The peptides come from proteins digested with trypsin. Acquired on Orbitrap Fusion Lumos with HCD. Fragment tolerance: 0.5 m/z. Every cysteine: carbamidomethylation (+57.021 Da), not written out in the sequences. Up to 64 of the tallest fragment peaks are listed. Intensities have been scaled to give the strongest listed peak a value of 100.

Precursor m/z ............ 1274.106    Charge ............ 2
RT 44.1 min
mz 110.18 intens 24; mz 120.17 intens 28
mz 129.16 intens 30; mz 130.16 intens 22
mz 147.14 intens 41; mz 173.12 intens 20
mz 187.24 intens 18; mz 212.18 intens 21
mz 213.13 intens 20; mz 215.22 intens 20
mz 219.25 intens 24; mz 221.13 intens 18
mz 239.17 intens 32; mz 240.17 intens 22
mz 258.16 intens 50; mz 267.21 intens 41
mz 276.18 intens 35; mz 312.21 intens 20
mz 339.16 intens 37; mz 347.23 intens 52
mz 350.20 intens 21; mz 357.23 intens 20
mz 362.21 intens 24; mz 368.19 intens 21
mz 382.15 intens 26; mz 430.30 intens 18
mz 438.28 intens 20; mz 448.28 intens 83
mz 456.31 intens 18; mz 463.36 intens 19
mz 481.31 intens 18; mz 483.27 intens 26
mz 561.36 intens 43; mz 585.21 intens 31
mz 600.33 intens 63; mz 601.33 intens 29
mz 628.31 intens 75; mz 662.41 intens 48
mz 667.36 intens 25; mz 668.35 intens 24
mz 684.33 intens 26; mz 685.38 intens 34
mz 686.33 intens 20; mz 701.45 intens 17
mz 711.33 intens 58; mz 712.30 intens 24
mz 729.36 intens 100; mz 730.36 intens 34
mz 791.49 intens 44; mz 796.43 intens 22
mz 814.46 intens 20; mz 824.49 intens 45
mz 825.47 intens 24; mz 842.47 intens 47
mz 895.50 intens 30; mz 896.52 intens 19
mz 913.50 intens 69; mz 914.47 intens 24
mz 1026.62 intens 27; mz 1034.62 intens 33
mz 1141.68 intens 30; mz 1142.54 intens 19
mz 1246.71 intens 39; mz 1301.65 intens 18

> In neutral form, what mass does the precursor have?
Computed: 2546.197 Da. Method: (m/z − 1.00728) × 2.

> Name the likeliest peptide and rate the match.
FVDEHTLALDCPDGSVETLTAEK (0.99)

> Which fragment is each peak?
729.36 -> b6, 448.28 -> y4, 628.31 -> b5, 913.50 -> b8, 600.33 -> a5, 711.33 -> b6-H2O, 347.23 -> y3, 662.41 -> y6, 842.47 -> b7, 824.49 -> b7-H2O, 791.49 -> y7, 561.36 -> y5, 147.14 -> y1, 1246.71 -> y12, 276.18 -> y2, 730.36 -> b6 isotope, 1034.62 -> y10, 1141.68 -> b10, 895.50 -> b8-H2O, 129.16 -> y1-H2O, 1026.62 -> b9, 825.47 -> b7-H2O isotope, 110.18 -> immonium H, 712.30 -> b6-H2O isotope, 219.25 -> a2, 914.47 -> b8 isotope, 362.21 -> b3, 814.46 -> a7, 1142.54 -> b10 isotope, 896.52 -> b8-H2O isotope, 1301.65 -> b11, 430.30 -> y4-H2O, 701.45 -> a6